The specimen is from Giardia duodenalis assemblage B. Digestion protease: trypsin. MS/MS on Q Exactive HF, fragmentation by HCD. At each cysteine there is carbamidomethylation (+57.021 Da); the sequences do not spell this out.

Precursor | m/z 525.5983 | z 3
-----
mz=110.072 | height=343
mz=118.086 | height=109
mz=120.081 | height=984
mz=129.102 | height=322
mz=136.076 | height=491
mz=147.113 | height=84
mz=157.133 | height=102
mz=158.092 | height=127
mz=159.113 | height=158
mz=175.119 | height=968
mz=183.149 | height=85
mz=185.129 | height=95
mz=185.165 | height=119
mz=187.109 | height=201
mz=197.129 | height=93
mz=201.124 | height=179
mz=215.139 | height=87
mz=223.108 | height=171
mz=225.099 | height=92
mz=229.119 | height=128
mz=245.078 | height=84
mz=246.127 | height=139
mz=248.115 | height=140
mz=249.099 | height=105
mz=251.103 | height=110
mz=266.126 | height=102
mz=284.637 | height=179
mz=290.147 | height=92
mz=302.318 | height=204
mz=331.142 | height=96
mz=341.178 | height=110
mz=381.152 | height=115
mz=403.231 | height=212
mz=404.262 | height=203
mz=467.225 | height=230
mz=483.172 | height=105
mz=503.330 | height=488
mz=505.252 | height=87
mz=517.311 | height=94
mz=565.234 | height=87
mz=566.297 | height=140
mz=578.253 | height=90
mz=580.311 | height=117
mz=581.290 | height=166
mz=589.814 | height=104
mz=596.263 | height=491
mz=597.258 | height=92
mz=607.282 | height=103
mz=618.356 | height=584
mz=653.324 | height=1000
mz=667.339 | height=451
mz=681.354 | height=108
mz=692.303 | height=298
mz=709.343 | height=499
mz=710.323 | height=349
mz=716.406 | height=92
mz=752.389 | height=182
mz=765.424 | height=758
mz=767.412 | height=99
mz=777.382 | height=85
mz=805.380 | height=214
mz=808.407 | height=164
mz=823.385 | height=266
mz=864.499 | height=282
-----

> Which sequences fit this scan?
{"ELSHENIVSYIDR": "99%"}

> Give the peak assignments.
653.324 y5, 175.119 y1, 136.076 immonium Y, 596.263 b5, 710.323 b6, 110.072 immonium H, 692.303 b6-H2O, 823.385 b7, 467.225 b4, 805.380 b7-H2O, 403.231 y3, 752.389 y6, 566.297 y4, 158.092 y1-NH3, 381.152 internal HEN, 290.147 y2, 578.253 b5-H2O, 505.252 b9(2+), 215.139 a2
Probably co-isolated: GAHGCLLVFDVTKR (3+, m/z 524.95): 266.126 b3, 404.262 y3, 503.330 y4, 618.356 y5, 709.343 b7, 765.424 y6, 864.499 y7